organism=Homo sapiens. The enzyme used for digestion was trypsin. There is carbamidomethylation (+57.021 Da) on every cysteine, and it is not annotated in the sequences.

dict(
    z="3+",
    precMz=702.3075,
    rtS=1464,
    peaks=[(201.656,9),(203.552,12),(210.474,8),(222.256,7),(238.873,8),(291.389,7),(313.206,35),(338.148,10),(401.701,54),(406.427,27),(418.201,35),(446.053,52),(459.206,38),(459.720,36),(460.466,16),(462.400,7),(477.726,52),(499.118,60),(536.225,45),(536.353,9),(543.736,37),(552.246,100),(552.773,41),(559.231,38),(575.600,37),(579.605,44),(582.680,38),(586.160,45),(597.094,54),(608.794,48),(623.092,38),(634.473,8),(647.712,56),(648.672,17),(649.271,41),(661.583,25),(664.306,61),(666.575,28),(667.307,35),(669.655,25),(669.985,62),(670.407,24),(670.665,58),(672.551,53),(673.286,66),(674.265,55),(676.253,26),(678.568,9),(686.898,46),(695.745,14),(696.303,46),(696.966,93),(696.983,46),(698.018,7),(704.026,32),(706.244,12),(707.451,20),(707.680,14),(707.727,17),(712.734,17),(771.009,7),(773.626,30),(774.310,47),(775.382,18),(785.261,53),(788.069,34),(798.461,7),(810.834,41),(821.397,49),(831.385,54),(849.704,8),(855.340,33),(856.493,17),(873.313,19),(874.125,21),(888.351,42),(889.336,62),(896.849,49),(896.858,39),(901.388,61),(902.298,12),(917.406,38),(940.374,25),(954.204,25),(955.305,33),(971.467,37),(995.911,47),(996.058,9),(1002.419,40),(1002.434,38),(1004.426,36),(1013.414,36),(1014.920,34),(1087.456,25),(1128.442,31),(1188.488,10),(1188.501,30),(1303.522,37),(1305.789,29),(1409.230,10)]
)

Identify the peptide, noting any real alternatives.
RRPYNDDADIDY[Phospho]INER
Confidence: 99%

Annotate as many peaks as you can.
313.206  b2+
401.701  b6++
418.201  y3+
459.206  b7++
543.736  b9-NH3++
552.246  b9++
559.231  y8++
608.794  b10++
669.655  precursor-H3PO4+++
676.253  int PYNDDA
696.303  precursor-H2O+++
774.310  y5+
888.351  y14-NH3++
889.336  y6+
896.858  y14++
901.388  b14++
917.406  b7+
1002.434  y7+
1188.488  y9+
1303.522  y10+